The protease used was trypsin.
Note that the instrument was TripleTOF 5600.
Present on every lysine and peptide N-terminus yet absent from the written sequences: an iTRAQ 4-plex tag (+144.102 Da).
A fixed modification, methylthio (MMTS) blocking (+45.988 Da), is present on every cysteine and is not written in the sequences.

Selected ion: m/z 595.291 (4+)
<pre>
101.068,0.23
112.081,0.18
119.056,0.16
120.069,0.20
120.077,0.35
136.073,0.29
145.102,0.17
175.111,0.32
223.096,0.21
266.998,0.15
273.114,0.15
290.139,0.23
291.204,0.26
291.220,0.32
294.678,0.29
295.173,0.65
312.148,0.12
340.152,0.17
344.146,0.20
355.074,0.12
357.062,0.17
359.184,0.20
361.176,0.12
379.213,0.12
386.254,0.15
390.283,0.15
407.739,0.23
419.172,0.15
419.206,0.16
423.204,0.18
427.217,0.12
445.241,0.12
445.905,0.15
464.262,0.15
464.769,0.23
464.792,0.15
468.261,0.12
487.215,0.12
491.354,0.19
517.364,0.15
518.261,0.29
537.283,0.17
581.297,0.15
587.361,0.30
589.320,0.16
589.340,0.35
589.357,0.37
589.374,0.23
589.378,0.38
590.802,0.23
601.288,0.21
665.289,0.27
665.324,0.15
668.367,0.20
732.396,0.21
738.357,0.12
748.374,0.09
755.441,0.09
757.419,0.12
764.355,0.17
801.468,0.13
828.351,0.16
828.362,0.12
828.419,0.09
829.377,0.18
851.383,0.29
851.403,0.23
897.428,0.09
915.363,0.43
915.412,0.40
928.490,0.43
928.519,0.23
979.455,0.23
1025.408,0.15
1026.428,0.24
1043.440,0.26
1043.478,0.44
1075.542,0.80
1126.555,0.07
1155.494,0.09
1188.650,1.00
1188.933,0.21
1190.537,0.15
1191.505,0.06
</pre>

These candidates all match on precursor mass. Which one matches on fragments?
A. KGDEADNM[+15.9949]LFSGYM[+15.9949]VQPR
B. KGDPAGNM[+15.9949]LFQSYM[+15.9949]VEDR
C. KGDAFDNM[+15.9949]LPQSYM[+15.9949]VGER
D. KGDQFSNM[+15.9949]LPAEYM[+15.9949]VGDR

Option B, KGDPAGNM[+15.9949]LFQSYM[+15.9949]VEDR. Matched b and y ion counts: 1 for A, 11 for B, 2 for C and 1 for D.

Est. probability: 99%
Assignments:
- 518.261: y4
- 665.289: y5 +M[+15.9949]
- 828.351: y6 +Y
- 1043.440: y8 +QS
- 1190.537: y9 +F
- 589.357: b3 +KGD
- 407.739: b6^2 +PAG
- 928.519: b7 +N
- 1075.542: b8 +M[+15.9949]
- 1188.650: b9 +L
- 732.396: b11^2 +FQ
- 979.455: y8-CH4SO
- 1026.428: y8-NH3
- 344.146: int(VED)
- 136.073: immonium Y